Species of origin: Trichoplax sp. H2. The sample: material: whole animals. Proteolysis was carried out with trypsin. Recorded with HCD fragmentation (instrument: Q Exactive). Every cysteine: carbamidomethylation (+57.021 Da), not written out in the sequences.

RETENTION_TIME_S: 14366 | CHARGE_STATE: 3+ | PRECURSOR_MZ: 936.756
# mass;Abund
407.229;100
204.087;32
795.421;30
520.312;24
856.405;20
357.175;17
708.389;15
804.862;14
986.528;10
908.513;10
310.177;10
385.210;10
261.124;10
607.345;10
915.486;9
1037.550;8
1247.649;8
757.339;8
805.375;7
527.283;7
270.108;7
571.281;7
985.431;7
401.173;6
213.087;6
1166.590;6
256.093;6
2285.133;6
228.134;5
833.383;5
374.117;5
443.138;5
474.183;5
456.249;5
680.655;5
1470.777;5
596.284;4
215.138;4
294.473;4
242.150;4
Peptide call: AVVDADEGVESAGPDDDEELSTSLPYK
Posterior probability: 99%
Could also be: n/a
Modified residues: none | Cleavages seen: 17 of 26 | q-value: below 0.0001 | Neutral mass: 2807.246 Da | Stretches of unproven order: A1-D4, E7-G8, S11-A12, P14-D17, Y26-K27
Marked peaks: 310.177 [y2]; 407.229 [y3]; 520.312 [y4]; 607.345 [y5]; 708.389 [y6]; 795.421 [y7]; 908.513 [y8]; 1037.550 [y9]; 1166.590 [y10]; 804.862 [y14++]; 833.383 [y15++]; 385.210 [b4]; 456.249 [b5]; 571.281 [b6]; 757.339 [b8]; 856.405 [b9]; 985.431 [b10]; 213.087 [internal PD]; 261.124 [internal PY]; 270.108 [internal GPD]; 374.117 [internal DEE]; 443.138 [internal PDDD]